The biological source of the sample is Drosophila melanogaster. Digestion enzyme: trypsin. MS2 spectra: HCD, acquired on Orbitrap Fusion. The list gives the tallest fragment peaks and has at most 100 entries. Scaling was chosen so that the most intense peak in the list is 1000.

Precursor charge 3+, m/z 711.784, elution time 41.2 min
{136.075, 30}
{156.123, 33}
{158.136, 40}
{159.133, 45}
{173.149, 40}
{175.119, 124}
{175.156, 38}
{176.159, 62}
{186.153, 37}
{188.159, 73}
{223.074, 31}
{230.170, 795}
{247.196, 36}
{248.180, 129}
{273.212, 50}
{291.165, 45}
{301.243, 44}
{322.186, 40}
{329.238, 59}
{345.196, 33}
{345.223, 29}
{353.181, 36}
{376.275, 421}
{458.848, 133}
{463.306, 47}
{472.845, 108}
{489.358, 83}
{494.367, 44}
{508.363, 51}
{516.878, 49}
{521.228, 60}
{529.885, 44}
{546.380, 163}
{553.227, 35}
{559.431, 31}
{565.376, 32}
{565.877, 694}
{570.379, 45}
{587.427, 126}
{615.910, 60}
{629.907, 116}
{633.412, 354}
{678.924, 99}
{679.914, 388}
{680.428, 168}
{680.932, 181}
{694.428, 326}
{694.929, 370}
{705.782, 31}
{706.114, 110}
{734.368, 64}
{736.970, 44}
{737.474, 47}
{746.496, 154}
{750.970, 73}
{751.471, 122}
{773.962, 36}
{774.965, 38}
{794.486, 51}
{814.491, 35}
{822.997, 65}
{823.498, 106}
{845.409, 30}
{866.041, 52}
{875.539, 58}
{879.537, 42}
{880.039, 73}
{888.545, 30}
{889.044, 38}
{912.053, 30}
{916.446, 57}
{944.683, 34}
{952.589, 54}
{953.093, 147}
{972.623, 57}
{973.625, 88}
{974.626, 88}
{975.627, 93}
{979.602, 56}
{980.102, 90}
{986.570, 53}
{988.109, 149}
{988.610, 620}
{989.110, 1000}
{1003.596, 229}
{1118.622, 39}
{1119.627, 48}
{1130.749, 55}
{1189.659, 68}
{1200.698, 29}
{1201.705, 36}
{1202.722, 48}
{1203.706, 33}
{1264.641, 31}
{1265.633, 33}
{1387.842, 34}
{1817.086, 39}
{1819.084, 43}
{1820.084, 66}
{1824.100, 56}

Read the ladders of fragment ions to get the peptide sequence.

The precursor has m/z 711.784 and charge 3+, which gives a neutral mass of 2132.330 Da.

Take water plus a proton (19.018) as the start and read the y series from the C-terminus:
y1 376.275: +357.257 = K(+229.16)
y2 489.358: +113.083 = L/I
y3 546.380: +57.022 = G
y4 633.412: +87.032 = S
y5 746.496: +113.084 = L/I
y6 875.539: +129.043 = E
y7 1003.596: +128.057 = Q
y8 1118.622: +115.026 = D
y9 1189.659: +71.037 = A
Step from the last y ion to MH+: 943.68 = perhaps K(+229.16) + K(+229.16), after taking off the terminal +229.16

b ions, from the N-terminus, starting at a proton (1.007):
b1 587.427: +586.420 = K(+229.16) with the terminal +229.16
b2 944.683: +357.256 = K(+229.16)
b 1130.749: +186.066 = a gap that fits W, or A + D, or E + G (order open)
b 1387.842: +257.093 = a gap that fits E + Q (order open)

Result: (tmt)-K(tmt)K(tmt)ADQEISGLK(tmt), 2132.334 Da (calculated). Note that the steps do not separate L from I.

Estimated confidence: secure, 99%
Peak labels: [(230.170, "whole tag"), (565.877, "b4^2"), (376.275, "y1"), (694.929, "b6^2 isotope"), (633.412, "y4"), (694.428, "b6^2"), (1003.596, "y7"), (546.380, "y3"), (746.496, "y5"), (587.427, "b1"), (751.471, "b7^2 isotope"), (629.907, "b5^2"), (706.114, "prec-NH3^3"), (472.845, "b2^2"), (823.498, "b9^2 isotope"), (489.358, "y2"), (880.039, "b10^2 isotope"), (750.970, "b7^2"), (1189.659, "y9"), (822.997, "b9^2"), (875.539, "y6"), (1130.749, "b4"), (986.570, "y7-NH3"), (794.486, "b8^2"), (508.363, "b3^2"), (1119.627, "y8 isotope"), (879.537, "b10^2"), (1118.622, "y8"), (773.962, "y10^2"), (1387.842, "b6"), (944.683, "b2"), (559.431, "a1"), (705.782, "prec-H2O^3")]